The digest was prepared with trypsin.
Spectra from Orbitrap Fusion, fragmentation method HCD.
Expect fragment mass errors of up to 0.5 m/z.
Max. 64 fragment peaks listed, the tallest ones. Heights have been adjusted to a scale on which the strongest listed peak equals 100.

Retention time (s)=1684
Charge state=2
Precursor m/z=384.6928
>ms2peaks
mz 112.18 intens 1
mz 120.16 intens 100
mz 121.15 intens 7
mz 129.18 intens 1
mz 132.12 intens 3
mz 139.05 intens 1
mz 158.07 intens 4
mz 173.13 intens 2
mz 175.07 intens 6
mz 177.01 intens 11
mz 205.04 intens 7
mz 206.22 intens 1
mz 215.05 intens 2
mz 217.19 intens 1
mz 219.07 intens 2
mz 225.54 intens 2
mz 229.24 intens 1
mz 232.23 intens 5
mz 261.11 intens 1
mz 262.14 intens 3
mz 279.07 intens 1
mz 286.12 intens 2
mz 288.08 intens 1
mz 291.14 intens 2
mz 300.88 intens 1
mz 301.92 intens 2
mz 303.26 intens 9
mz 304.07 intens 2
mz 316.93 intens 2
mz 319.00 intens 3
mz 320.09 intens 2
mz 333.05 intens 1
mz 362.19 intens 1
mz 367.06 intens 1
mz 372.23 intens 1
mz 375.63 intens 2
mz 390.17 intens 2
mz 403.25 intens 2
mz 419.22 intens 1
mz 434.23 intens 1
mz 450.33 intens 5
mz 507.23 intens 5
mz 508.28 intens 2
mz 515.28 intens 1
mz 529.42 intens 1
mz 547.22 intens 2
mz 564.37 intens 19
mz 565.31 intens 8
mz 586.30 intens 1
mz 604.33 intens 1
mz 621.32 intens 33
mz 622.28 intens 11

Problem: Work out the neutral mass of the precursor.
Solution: 767.371 Da, i.e. (m/z − 1.00728) × 2.

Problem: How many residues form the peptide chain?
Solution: It contains 8 residues.

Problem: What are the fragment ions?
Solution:
* 621.32 = y7
* 564.37 = y6
* 622.28 = y7 M+1
* 177.01 = a2
* 303.26 = y3
* 565.31 = y6 M+1
* 205.04 = b2
* 175.07 = y1
* 507.23 = y5
* 232.23 = y2
* 450.33 = y4
* 158.07 = y1-NH3
* 262.14 = b3
* 319.00 = b4
* 286.12 = y3-NH3
* 508.28 = y5 M+1

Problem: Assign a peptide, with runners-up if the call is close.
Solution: FGGGFAGR
Match probability: 99%